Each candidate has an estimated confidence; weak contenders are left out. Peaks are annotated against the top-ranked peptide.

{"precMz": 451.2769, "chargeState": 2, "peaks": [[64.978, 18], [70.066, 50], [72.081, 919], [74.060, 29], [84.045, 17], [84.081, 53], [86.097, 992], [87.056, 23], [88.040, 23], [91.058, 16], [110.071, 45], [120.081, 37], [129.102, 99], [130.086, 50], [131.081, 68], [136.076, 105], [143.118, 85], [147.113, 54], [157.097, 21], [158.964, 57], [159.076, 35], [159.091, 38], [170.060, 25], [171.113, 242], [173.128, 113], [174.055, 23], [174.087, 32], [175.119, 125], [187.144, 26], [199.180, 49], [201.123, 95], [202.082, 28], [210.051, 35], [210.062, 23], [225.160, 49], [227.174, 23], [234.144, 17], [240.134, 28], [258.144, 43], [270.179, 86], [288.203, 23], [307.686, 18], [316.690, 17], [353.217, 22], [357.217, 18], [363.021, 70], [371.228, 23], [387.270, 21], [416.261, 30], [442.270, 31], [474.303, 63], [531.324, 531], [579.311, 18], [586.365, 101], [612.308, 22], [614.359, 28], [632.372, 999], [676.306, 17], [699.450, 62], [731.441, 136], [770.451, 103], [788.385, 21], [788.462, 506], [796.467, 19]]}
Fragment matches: 632.372 y6, 86.097 imm. L/I, 72.081 imm. V, 531.324 y5, 788.462 y8, 171.113 b2, 731.441 y7, 175.119 y1, 173.128 int. VT-CO, 770.451 y8-H2O, 129.102 int. GV-CO, 201.123 int. VT, 270.179 b3, 143.118 a2, 131.081 int. TG-CO, 474.303 y4, 258.144 int. GVT, 159.076 int. TG, 442.270 parent-H2O++, 74.060 imm. T, 240.134 int. GVT-H2O, 288.203 y2, 371.228 b4, 353.217 b4-H2O, 157.097 int. GV, 387.270 y3, 357.217 y7-H2O++, 307.686 y6-H2O++, 316.690 y6++
Candidate peptides:
- LGVTGSVLR, probability 0.99
Modified residues: none
Formula: C39H72N12O12
Theoretical neutral mass: 900.5393 Da
Mass error: -0.0 ppm
Share of listed intensity explained: 81%
Cleavages seen: 8 of 8
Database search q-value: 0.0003
Taxon: Nitrososphaera viennensis
Neutral mass: 900.539 Da
Order not fixed by the main ion series: none

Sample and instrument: Sample: Nitrososphaera viennensis EN76. Sample details: strain: EN76; material: membrane fraction; medium: freshwater medium with ammonium chloride and pyruvate; setting: continuous bioreactor culture; extract: n-dodecyl-beta-D-maltoside solubilised membrane proteins, gel bands. Proteins were cut into peptides with trypsin. What were the spectra measured on? Q Exactive HF. Fragment peaks have been charge-reduced to 1+ wherever their charge could be determined.